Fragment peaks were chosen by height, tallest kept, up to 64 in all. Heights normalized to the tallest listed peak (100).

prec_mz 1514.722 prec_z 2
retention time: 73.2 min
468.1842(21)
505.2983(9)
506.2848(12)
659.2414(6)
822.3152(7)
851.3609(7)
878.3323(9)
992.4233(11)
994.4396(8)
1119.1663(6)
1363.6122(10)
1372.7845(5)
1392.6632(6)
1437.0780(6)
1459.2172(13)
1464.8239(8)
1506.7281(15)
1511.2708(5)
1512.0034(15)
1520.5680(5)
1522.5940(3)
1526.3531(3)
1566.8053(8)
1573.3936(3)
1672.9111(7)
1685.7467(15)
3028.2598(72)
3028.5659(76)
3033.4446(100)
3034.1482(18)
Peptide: DAN(+0.98)GHYYGISTIVTQENTNPLAYTQTR, 55%
Peak identities: 659.2414 (b6), 822.3152 (b7), 992.4233 (b9), 1392.6632 (b13)

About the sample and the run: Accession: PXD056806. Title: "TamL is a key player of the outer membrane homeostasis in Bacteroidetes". Organism of origin: Flavobacterium johnsoniae. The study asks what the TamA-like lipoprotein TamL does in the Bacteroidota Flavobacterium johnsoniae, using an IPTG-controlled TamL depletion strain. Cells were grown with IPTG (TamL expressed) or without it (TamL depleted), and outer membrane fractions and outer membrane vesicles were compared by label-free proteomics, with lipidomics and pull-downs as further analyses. Conditions of this sample: medium: CYE medium. The protease used was trypsin. Data acquired on timsTOF Pro.